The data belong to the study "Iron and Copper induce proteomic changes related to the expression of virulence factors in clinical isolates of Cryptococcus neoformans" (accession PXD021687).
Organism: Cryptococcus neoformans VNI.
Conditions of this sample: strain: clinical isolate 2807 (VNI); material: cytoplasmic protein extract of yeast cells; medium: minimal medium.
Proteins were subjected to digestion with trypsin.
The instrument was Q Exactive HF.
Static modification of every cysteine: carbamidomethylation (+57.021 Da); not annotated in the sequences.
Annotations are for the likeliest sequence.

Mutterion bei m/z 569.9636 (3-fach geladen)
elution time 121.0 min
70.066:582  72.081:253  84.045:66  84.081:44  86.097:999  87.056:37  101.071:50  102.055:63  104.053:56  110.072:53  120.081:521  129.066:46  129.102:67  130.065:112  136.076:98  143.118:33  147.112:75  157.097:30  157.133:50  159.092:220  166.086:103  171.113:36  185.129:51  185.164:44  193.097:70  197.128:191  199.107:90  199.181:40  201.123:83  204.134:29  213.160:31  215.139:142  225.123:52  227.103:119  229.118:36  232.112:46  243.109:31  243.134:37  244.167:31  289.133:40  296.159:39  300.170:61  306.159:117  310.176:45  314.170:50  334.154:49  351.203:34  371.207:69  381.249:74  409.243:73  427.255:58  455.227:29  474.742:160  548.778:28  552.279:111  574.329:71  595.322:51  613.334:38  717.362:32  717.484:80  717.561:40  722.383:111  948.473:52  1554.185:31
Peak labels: y1 at 147.112; y2 at 310.176; y4 at 552.279; y6 at 722.383; y8 at 948.473; y8++ at 474.742; b2 at 243.134; b3 at 314.170; b4 at 427.255; b5 at 613.334; y1-H2O at 129.102; b2-H2O at 225.123; b3-H2O at 296.159; b4-H2O at 409.243; b5-H2O at 595.322; a1 at 102.055; a2 at 215.139; internal GI-CO at 143.118; internal IA-CO at 157.133; internal GI at 171.113; internal IA at 185.129; internal PE-CO at 199.107; internal PE at 227.103; internal NQ at 243.109; internal LW at 300.170; internal WF-CO at 306.159; internal WF at 334.154; internal ALW at 371.207; imm(P) at 70.066; imm(E-H2O) at 84.045; imm(K-NH3) at 84.081; imm(L/I) at 86.097; imm(N) at 87.056; imm(Q) at 101.071; imm(F) at 120.081; imm(Y) at 136.076; imm(W) at 159.092
Proposed peptides:
  EIALWFPEGINQYK [0.99]
Elemental formula: C82H118N18O22; Monoisotopic mass: 1706.8668 Da; Precursor error: +1.3 ppm; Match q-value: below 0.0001; Stretches of unproven order: E1-I2, P7-E8, G9-I10, N11-Q12